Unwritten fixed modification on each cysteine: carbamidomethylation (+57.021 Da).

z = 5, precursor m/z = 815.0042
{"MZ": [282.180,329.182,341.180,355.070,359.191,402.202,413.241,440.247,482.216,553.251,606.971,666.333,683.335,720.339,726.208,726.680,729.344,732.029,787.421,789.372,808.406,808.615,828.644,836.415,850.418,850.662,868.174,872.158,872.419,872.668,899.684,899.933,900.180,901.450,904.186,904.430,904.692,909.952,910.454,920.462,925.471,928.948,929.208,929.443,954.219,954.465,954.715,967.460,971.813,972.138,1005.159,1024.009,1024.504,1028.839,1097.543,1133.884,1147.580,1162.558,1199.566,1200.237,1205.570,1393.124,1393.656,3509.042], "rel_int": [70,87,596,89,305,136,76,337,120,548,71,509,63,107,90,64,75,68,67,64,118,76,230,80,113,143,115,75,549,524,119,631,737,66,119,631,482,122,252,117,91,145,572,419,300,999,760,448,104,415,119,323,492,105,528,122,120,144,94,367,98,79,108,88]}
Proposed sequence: TGVTVQSSLDAVKDDFDVFIDFTRPEGTLNHLAFCR
Confidence in the match: 0.90
Modified residues: only the fixed ones | Molecular formula: C180H276N48O58S | Calculated mass: 4069.9844 Da | Share of listed intensity explained: 33% | Species: Escherichia coli | Precursor neutral mass: 4069.985 Da
Marked peaks: y3 482.216, y4 553.251, y5 666.333, y6 2+ 402.202, y14 2+ 836.415, y15 2+ 909.952, y15 3+ 606.971, y16 2+ 967.460, y17 2+ 1024.009, y18 2+ 1097.543, y18 3+ 732.029, y30 3+ 1162.558, b4 359.191, y15-NH3 2+ 901.450, b4-H2O 341.180, b5-H2O 440.247, int. TVQ 329.182, y15 2+ isotope 910.454, y17 2+ isotope 1024.504

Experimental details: Organisms in this study: Escherichia coli and Bacillus subtilis subsp. subtilis 6051-HGW. Sample conditions: strain: K12; material: cells; medium: M9 minimal medium with glucose; treatment: glucose-2-13C labeling; dose: 0% 13C2 glucose (natural abundance). The proteins had been digested by trypsin. Fragment spectra were generated by HCD and measured on Q Exactive Plus.